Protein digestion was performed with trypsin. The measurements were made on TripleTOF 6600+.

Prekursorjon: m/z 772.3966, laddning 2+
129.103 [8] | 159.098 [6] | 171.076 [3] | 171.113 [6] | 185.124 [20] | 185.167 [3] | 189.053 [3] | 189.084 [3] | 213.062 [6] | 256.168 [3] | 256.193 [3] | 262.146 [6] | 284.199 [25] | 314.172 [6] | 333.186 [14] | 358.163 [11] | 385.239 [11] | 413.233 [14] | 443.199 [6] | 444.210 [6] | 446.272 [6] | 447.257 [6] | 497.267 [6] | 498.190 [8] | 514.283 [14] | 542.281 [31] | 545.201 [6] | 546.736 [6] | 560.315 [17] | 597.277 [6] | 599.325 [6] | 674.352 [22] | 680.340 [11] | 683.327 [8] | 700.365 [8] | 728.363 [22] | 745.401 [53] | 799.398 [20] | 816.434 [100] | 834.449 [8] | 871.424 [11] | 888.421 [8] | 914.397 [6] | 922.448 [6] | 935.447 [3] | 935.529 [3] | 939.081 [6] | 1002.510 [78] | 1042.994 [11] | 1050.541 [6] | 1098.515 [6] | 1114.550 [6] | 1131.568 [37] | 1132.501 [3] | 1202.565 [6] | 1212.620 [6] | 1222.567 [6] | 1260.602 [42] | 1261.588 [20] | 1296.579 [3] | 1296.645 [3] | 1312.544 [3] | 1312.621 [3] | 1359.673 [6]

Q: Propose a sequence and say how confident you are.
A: ALVEEWAANNIASR
Certainty: very high, 99%

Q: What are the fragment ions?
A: 262.15 y2 | 333.19 y3 | 446.27 y4 | 560.32 y5 | 674.35 y6 | 745.40 y7 | 816.43 y8 | 1002.51 y9 | 1131.57 y10 | 1260.60 y11 | 1359.67 y12 | 680.34 y12²⁺ | 284.20 b3 | 413.23 b4 | 542.28 b5 | 728.36 b6 | 799.40 b7 | 1098.52 b10 | 514.28 a5 | 700.37 a6 | 358.16 int(VEE)